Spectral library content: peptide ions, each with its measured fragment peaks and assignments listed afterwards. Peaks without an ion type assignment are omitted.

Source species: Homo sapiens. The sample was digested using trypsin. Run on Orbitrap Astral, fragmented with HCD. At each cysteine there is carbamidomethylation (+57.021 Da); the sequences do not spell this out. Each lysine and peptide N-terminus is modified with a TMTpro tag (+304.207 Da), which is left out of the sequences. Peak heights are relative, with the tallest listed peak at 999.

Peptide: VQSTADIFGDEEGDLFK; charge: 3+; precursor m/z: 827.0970
x = 906.484, h = 999, ion = b6
x = 451.319, h = 948, ion = y1
x = 598.388, h = 622, ion = y2
x = 120.080, h = 466, ion = imm F
x = 1019.570, h = 456, ion = b7
x = 404.283, h = 291, ion = b1
x = 1166.650, h = 273, ion = b8
x = 320.123, h = 269, ion = int(FGD)
x = 532.337, h = 238, ion = b2
x = 883.521, h = 226, ion = y5
x = 619.371, h = 221, ion = b3
x = 720.419, h = 203, ion = b4
x = 702.411, h = 195, ion = b4-18
x = 711.474, h = 172, ion = y3
x = 245.078, h = 161, ion = int(DE)
x = 288.120, h = 122, ion = int(TAD)
x = 305.214, h = 121, ion = cleaved tag
x = 449.164, h = 110, ion = int(FGDE)
x = 431.138, h = 93, ion = int(GDEE)
x = 791.461, h = 93, ion = b5
x = 889.463, h = 88, ion = b6-17
x = 991.567, h = 74, ion = a7
x = 888.476, h = 71, ion = b6-18
Confidence: 0.99

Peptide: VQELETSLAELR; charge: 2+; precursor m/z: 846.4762
x = 404.282, h = 999, ion = b1
x = 175.118, h = 921, ion = y1
x = 288.202, h = 840, ion = y2
x = 376.285, h = 498, ion = a1
x = 789.442, h = 458, ion = y7
x = 532.339, h = 384, ion = b2
x = 305.212, h = 363, ion = cleaved tag
x = 688.397, h = 337, ion = y6
x = 774.464, h = 294, ion = b4
Confidence: 0.99